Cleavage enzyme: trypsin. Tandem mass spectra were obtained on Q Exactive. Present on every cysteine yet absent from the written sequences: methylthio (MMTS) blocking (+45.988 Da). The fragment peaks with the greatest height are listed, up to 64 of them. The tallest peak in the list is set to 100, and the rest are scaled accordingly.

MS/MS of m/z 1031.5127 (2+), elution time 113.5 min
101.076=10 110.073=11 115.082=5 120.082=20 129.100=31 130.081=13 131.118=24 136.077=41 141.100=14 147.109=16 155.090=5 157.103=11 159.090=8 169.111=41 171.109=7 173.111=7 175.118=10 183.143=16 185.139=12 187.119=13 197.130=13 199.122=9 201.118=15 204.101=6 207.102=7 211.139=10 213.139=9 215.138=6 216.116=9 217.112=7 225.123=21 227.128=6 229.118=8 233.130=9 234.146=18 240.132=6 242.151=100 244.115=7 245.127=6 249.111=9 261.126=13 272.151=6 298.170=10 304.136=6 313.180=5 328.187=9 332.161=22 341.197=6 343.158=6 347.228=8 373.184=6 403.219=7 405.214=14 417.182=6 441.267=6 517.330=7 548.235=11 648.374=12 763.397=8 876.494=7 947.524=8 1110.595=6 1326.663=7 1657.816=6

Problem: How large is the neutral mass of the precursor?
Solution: Neutral mass = 2 × (m/z − 1.00728) = 2061.011 Da.

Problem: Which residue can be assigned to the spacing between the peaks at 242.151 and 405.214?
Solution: Observed 163.063, residue mass 163.063, matched to tyrosine (Y).

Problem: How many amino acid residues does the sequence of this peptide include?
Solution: 18 residues.

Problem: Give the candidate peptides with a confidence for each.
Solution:
1. IQYPAYTDYALDMGLISK, 0.99

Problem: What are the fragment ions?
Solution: 136.077 -> imm. Y | 225.123 -> b2-17 | 234.146 -> y2 | 242.151 -> b2 | 332.161 -> internal YPA | 347.228 -> y3 | 405.214 -> b3 | 417.182 -> internal LDMG | 517.330 -> y5 | 548.235 -> internal PAYTD | 648.374 -> y6 | 763.397 -> y7 | 876.494 -> y8 | 947.524 -> y9 | 1110.595 -> y10 | 1326.663 -> y12 | 1657.816 -> y15

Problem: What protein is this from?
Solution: Carboxypeptidase (KY290_009071, A0ABQ7WCE5), residues 263 to 280 (other genes whose proteins hold it: 1).

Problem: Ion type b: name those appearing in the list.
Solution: b2 and b3.